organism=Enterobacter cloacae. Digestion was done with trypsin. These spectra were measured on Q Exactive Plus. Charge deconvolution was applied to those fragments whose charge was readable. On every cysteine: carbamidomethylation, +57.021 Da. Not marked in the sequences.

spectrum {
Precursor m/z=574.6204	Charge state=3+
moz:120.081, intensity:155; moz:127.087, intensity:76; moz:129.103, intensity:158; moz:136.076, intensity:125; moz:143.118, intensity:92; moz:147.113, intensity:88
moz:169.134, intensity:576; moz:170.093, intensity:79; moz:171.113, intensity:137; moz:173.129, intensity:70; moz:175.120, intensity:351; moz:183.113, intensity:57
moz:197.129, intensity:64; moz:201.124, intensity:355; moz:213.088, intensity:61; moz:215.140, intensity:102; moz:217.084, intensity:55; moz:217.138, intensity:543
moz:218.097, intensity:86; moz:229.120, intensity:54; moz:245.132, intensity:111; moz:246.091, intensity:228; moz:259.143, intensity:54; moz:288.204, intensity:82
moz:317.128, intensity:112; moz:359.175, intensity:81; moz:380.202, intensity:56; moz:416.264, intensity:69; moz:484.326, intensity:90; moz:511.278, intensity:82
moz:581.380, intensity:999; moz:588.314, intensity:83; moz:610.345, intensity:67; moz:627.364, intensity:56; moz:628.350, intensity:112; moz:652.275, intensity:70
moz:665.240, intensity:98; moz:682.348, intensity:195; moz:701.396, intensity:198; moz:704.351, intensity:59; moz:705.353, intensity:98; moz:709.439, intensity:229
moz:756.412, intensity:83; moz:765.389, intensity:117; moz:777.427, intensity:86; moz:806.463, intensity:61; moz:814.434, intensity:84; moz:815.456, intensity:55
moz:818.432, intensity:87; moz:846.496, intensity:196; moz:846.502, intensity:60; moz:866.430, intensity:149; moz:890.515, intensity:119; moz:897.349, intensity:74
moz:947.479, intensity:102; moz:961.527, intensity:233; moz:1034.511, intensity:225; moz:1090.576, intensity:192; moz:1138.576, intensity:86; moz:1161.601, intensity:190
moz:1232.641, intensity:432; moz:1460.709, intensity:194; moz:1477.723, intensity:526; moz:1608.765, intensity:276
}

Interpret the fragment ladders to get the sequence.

The precursor, m/z 574.6204 with charge state 3+, has neutral mass 1720.839 Da.

y ladder, starting at 19.018 for water plus a proton, read from the C-terminus:
y1 175.120: +156.102 = R
y? 484.326: +309.206 = an unread stretch
y? 581.380: +97.054 = P
y? 709.439: +128.059 = Q
y? 846.496: +137.057 = H
y? 961.527: +115.031 = D
y? 1090.576: +129.049 = E
y? 1161.601: +71.025 = A
y? 1232.641: +71.040 = A
y? 1477.723: +245.082 = maybe M + N; order not shown
y? 1608.765: +131.042 = M
From the last y ion up to MH+: 113.08 = L/I

From a start of one proton (1.007), the b ions read from the N-terminal end:
b2 245.132: +244.125 = maybe F + P, or L/I + M; order not shown
b3 359.175: +114.043 = N

Across the two ladders, b 359.175 to the complement of y 1232.641: 131.04 = M

These singly charged ions give only part of the sequence: LMNMAAEDHQP[309.206]R. I and L are not distinguished.

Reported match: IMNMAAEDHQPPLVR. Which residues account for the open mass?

The gap of 309.206 is PLV, calculated 309.205.
Whole peptide: calculated 1720.839 Da, measured 1720.839.

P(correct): 99%
Marked peaks:
- 175.120: y1
- 217.138: a2
- 218.097: int(MN-CO)
- 245.132: b2
- 246.091: int(MN)
- 317.128: int(NMA)
- 359.175: b3
- 484.326: y4
- 581.380: y5
- 682.348: y12++
- 709.439: y6
- 846.496: y7
- 961.527: y8
- 1090.576: y9
- 1161.601: y10
- 1232.641: y11
- 1460.709: y13-NH3
- 1477.723: y13
- 1608.765: y14